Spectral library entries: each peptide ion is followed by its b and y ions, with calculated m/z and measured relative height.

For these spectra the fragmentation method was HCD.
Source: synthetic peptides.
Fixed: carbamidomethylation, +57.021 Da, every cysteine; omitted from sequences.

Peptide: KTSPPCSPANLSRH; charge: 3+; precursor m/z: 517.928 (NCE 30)
1. 156.077;28 <y1>
2. 200.109;1 <y3++>
3. 230.150;8 <b2>
4. 256.147;4 <b5++>
5. 256.651;6 <y4++>
6. 312.178;4 <y2>
7. 313.672;11 <y5++>
8. 317.182;9 <b3>
9. 336.163;6 <b6++>
10. 379.679;6 <b7++>
11. 397.717;75 <y7++>
12. 399.210;38 <y3>
13. 414.235;12 <b4>
14. 428.205;7 <b8++>
15. 441.233;16 <y8++>
16. 463.724;5 <b9++>
17. 511.287;9 <b5>
18. 520.745;4 <b10++>
19. 521.248;6 <y9++>
20. 569.775;20 <y10++>
21. 577.287;4 <b11++>
22. 618.301;100 <y11++>
23. 626.337;51 <y5>
24. 661.817;30 <y12++>
25. 671.318;14 <b6>
26. 697.374;23 <y6>
27. 698.854;16 <b13++>
28. 712.341;18 <y13++>
29. 758.350;37 <b7>
30. 794.427;48 <y7>
31. 881.459;12 <y8>
32. 926.440;6 <b9>
33. 1040.483;4 <b10>
34. 1041.489;5 <y9>
35. 1138.542;8 <y10>

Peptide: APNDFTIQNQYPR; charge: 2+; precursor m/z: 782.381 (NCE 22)
1. 272.172;67 <y2>
2. 398.167;33 <b4>
3. 435.235;33 <y3>
4. 545.235;67 <b5>
5. 646.283;33 <b6>
6. 677.337;67 <y5>
7. 746.863;100 <y12++>
8. 805.395;100 <y6>
9. 918.479;67 <y7>
10. 1019.527;100 <y8>
11. 1166.595;67 <y9>

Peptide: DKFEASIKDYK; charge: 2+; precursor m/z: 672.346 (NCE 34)
1. 147.113;79 <y1>
2. 244.129;54 <b2>
3. 310.176;100 <y2>
4. 391.198;37 <b3>
5. 425.203;31 <y3>
6. 520.240;10 <b4>
7. 553.298;41 <y4>
8. 591.277;13 <b5>
9. 614.832;17 <y10++>
10. 666.382;14 <y5>
11. 753.414;38 <y6>
12. 791.393;30 <b7>
13. 824.451;58 <y7>
14. 953.494;55 <y8>
15. 1034.515;23 <b9>
16. 1100.562;74 <y9>

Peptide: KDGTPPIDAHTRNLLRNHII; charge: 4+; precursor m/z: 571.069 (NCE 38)
1. 132.102;18 <y1>
2. 244.129;22 <b2>
3. 245.186;11 <y2>
4. 250.129;7 <b5++>
5. 355.198;14 <b7++>
6. 402.198;32 <b4>
7. 486.620;4 <y12+++>
8. 496.288;4 <y4>
9. 499.251;31 <b5>
10. 595.008;16 <y15+++>
11. 596.304;7 <b6>
12. 625.378;15 <y10++>
13. 627.359;55 <y16+++>
14. 679.696;16 <b18+++>
15. 693.907;15 <y11++>
16. 709.388;5 <b7>
17. 729.426;72 <y12++>
18. 786.940;69 <y13++>
19. 824.415;7 <b8>
20. 843.482;36 <y14++>
21. 892.008;100 <y15++>
22. 893.490;5 <b16++>
23. 940.534;28 <y16++>